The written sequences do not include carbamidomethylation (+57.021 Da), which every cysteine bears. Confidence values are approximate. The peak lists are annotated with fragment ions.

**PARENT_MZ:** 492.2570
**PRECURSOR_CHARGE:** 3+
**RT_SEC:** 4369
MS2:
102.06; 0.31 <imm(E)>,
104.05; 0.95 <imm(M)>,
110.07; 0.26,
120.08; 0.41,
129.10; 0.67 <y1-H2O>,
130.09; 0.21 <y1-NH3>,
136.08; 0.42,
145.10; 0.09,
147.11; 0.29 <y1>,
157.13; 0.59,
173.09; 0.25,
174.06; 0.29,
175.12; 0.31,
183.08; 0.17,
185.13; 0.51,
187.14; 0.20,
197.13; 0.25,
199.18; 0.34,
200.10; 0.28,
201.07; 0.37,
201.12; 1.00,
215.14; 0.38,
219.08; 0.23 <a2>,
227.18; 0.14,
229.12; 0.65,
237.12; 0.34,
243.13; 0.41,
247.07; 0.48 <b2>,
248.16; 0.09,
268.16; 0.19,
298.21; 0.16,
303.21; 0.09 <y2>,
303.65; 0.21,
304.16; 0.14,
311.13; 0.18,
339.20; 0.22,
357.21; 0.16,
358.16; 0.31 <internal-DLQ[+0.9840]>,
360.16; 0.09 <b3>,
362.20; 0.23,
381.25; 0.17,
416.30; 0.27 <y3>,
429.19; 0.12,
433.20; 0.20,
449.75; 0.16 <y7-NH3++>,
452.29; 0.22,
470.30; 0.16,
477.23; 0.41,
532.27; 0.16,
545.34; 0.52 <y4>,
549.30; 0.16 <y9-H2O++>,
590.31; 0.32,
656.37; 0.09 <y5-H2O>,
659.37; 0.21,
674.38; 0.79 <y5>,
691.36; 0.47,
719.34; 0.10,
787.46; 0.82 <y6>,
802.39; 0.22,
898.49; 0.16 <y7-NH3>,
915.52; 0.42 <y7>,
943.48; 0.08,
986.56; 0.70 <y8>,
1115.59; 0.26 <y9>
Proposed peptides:
#1 MDLQ[+0.9840]AQLEELRK - 85%
#2 MDLQAQLEELRK with an M+1 precursor - 10%
PTMs: deamidation on Q4
Mass error: -0.4 ppm
Share of listed intensity explained: 40%
Bonds covered: 10 of 11
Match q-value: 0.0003
Protein match: Phenylalanine--tRNA ligase alpha subunit (pheS, Q8CWX1)
Position in protein: 1-12
Species: Streptococcus mutans
Precursor neutral mass: 1473.749 Da

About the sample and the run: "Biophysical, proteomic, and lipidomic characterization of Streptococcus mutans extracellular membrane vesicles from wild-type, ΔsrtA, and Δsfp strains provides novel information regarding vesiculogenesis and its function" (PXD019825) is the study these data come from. Sample source (organism): Streptococcus mutans serotype C. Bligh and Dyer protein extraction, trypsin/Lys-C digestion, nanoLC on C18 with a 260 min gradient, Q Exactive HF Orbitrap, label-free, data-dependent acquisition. Conditions of this sample: material: cytoplasmic membrane; medium: Terleckyj defined medium; genotype: srtA deletion. The proteins had been digested by trypsin. Recorded on Q Exactive HF.